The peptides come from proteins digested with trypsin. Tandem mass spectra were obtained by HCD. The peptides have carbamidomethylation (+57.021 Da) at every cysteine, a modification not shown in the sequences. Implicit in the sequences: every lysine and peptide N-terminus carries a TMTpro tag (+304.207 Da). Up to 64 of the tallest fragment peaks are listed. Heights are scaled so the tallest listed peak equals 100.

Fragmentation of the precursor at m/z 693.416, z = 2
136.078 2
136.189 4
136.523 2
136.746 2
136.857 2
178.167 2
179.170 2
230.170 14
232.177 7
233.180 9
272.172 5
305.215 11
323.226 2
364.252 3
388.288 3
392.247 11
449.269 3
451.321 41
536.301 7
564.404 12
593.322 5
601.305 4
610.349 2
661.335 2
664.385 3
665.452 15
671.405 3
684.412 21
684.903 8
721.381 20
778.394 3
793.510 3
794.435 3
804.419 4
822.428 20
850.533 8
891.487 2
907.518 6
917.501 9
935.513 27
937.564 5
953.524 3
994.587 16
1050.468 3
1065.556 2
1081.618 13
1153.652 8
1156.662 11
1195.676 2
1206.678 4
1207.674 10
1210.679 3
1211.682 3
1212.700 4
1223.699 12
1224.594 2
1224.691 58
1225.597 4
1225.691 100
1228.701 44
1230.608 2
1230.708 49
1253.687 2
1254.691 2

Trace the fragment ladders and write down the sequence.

The precursor ion at m/z 693.416 carries charge 2+, so its neutral mass is 1384.817 Da.

Reading the y ions from the C-terminus, with water plus a proton (19.018) as the start:
y1 451.321: +432.303 = K(+304.21)
y2 564.404: +113.083 = L/I
y3 665.452: +101.048 = T
y4 793.510: +128.058 = Q
y5 850.533: +57.023 = G
y6 937.564: +87.031 = S
y7 994.587: +57.023 = G
Delta (MH+ - last y): 391.24 = S with the terminal +304.21

In the b series, reading runs from the N-terminus and begins at a proton (1.007):
b1 392.247: +391.240 = S with the terminal +304.21
b2 449.269: +57.022 = G
b3 536.301: +87.032 = S
b4 593.322: +57.021 = G
b5 721.381: +128.059 = Q
b6 822.428: +101.047 = T
b7 935.513: +113.085 = L/I
Difference between MH+ less water and the last b ion: 432.30 = K(+304.21)

The sequence assigned to this spectrum is SGSGQTIK, and its computed mass is 1384.817 Da. The ladders do not distinguish L from I.

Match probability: 0.99
Annotation: intact tag 305.215; a1 364.252; b1 392.247; b2 449.269; y1 451.321; b3 536.301; y2 564.404; b4 593.322; y3 665.452; parent-H2O++ 684.412; parent-NH3++ 684.903; b5 721.381; y4 793.510; a6 794.435; b6-H2O 804.419; b6 822.428; y5 850.533; a7 907.518; b7-H2O 917.501; b7 935.513; y6 937.564; y7 994.587